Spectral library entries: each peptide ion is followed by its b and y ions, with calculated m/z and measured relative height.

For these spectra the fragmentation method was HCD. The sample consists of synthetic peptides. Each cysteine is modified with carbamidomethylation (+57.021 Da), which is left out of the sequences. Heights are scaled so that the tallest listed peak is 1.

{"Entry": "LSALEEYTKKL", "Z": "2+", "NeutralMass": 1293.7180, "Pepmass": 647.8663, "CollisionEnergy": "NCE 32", "msms": [[132.102, 0.24, "y1"], [201.123, 0.37, "b2"], [260.197, 0.38, "y2"], [272.160, 0.49, "b3"], [385.245, 0.07, "b4"], [388.292, 0.22, "y3"], [455.748, 0.08, "y7^2"], [489.340, 0.19, "y4"], [512.290, 0.26, "y8^2"], [514.287, 0.07, "b5"], [547.808, 0.48, "y9^2"], [582.319, 0.12, "b10^2"], [591.324, 1.00, "y10^2"], [652.403, 0.28, "y5"], [781.445, 0.43, "y6"], [910.488, 0.88, "y7"], [1023.572, 0.56, "y8"], [1035.536, 0.10, "b9"], [1094.609, 0.56, "y9"], [1163.631, 0.12, "b10"], [1181.641, 0.43, "y10"]]}

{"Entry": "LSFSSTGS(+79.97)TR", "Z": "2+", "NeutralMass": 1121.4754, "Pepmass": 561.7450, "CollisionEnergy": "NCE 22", "msms": [[175.119, 0.06, "y1"], [201.123, 0.59, "b2"], [276.167, 0.13, "y2"], [348.192, 0.13, "b3"], [435.224, 0.28, "b4"], [443.165, 0.04, "y3"], [461.687, 0.98, "y8^2"], [500.186, 0.25, "y4"], [505.203, 0.17, "y9^2"], [522.256, 0.04, "b5"], [601.234, 0.40, "y5"], [688.266, 0.72, "y6"], [775.298, 1.00, "y7"], [922.367, 0.79, "y8"], [1009.399, 0.40, "y9"]]}

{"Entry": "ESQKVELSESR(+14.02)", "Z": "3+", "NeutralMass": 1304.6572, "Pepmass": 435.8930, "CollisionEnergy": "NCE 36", "msms": [[189.135, 0.21, "y1"], [217.082, 0.08, "b2"], [246.624, 0.02, "y4^2"], [276.167, 0.79, "y2"], [405.209, 0.38, "y3"], [492.241, 1.00, "y4"], [572.304, 0.04, "b5"], [605.325, 0.32, "y5"], [701.346, 0.04, "b6"], [734.368, 0.23, "y6"], [833.436, 0.15, "y7"], [961.531, 0.03, "y8"]]}

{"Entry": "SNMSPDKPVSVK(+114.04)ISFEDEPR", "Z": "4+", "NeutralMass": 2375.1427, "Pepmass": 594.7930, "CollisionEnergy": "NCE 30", "msms": [[175.119, 0.04, "y1"], [202.082, 0.88, "b2"], [272.172, 0.41, "y2"], [333.123, 0.15, "b3"], [396.680, 0.05, "y6^2"], [401.214, 0.16, "y3"], [420.155, 0.08, "b4"], [440.196, 0.02, "y7^2"], [496.738, 0.03, "y8^2"], [516.241, 0.26, "y4"], [539.614, 0.02, "y13^3"], [582.312, 0.03, "y14^3"], [617.807, 0.23, "y9^2"], [645.284, 0.37, "y5"], [653.006, 0.39, "y16^3"], [667.341, 0.07, "y10^2"], [682.016, 0.16, "y17^3"], [710.857, 0.11, "y11^2"], [725.697, 0.05, "y18^3"], [792.352, 0.43, "y6"], [808.918, 0.22, "y13^2"], [872.965, 0.08, "y14^2"], [879.384, 1.00, "y7"], [930.479, 0.05, "y15^2"], [930.962, 0.04, "b16^2"], [979.005, 0.14, "y16^2"], [992.468, 0.46, "y8"], [1022.521, 0.07, "y17^2"], [1234.606, 0.05, "y9"]]}

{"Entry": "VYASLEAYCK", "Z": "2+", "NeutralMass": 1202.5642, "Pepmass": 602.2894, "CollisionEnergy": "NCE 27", "msms": [[147.113, 0.06, "y1"], [263.139, 0.65, "b2"], [307.143, 0.13, "y2"], [334.176, 0.16, "b3"], [392.189, 0.01, "y6^2"], [421.208, 0.04, "b4"], [470.207, 0.10, "y3"], [534.292, 0.02, "b5"], [541.244, 0.15, "y4"], [552.755, 0.05, "y9^2"], [670.286, 0.24, "y5"], [783.371, 0.14, "y6"], [870.403, 0.42, "y7"], [941.440, 1.00, "y8"], [1104.503, 0.16, "y9"]]}

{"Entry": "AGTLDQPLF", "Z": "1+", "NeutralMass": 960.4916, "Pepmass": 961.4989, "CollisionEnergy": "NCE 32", "msms": [[166.086, 0.05, "y1"], [230.114, 0.35, "b3"], [279.170, 0.38, "y2"], [343.198, 0.16, "b4"], [376.223, 1.00, "y3"], [458.225, 0.41, "b5"], [504.282, 0.09, "y4"], [586.283, 0.26, "b6"], [796.420, 0.06, "b8"]]}